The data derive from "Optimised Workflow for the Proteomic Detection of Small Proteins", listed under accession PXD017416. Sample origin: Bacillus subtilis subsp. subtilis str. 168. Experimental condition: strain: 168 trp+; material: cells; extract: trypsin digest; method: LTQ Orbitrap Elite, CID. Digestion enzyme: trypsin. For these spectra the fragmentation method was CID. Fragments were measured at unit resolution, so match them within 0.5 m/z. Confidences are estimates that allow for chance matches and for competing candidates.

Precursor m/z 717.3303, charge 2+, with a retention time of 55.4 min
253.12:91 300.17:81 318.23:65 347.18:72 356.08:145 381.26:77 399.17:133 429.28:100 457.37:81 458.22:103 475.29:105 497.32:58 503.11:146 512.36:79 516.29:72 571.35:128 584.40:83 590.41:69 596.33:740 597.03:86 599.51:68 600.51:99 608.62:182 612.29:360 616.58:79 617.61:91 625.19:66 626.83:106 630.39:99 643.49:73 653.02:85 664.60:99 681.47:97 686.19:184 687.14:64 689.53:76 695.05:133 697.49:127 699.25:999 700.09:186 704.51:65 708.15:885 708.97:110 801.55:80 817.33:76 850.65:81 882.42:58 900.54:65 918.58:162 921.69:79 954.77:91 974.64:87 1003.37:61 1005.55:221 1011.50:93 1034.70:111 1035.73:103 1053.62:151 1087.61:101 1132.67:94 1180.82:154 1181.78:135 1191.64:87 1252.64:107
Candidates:
1. SAQAASTSSYVQAY [99%]
Cleavages seen: 8 of 13
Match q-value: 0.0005
Cleavage: one end was not made by the enzyme
Interpreted peaks:
- precursor-H2O++, 708.15
- y(9), 1005.55
- y(8), 918.58
- b(11), 1053.62
- b(13), 1252.64
- b(5), 429.28
- y(2), 253.12
- y(3), 381.26
- y(7), 817.33
- y(5), 643.49
- b(6), 516.29
- b(7)-H2O, 599.51
- y(8)-H2O, 900.54
- b(8), 704.51